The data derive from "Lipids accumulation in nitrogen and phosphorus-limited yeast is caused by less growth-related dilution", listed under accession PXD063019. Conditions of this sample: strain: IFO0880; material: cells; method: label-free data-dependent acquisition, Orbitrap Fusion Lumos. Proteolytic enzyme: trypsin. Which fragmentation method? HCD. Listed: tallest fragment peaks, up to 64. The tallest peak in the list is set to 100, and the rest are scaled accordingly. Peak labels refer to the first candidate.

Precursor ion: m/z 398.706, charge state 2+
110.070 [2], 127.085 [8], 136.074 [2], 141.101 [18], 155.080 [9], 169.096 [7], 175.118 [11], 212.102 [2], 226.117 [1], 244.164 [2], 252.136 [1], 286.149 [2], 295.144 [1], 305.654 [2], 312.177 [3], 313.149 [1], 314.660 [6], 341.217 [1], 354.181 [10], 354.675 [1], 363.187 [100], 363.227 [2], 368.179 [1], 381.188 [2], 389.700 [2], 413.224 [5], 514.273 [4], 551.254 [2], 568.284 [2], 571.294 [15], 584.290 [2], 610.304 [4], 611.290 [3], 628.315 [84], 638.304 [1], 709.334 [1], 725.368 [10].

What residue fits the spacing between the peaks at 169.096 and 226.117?
Subtraction gives 57.021, which matches the residue mass of glycine (G) (57.021).

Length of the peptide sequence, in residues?
It contains 8 residues.

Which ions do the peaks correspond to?
175.118 y1; 312.177 y2; 413.224 y3; 514.273 y4; 571.294 y5; 286.149 y5++; 628.315 y6; 314.660 y6++; 725.368 y7; 363.187 y7++; 169.096 b2; 226.117 b3; 610.304 y6-H2O; 611.290 y6-NH3; 305.654 y6-H2O++; 354.181 y7-H2O++; 354.675 y7-NH3++; 141.101 a2; 389.700 precursor-H2O++; 127.085 int. PG-CO; 155.080 int. PG; 212.102 int. PGG; 313.149 int. PGGT; 551.254 int. PGGTTH; 110.070 immonium H

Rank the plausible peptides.
#1 APGGTTHR, probability 99%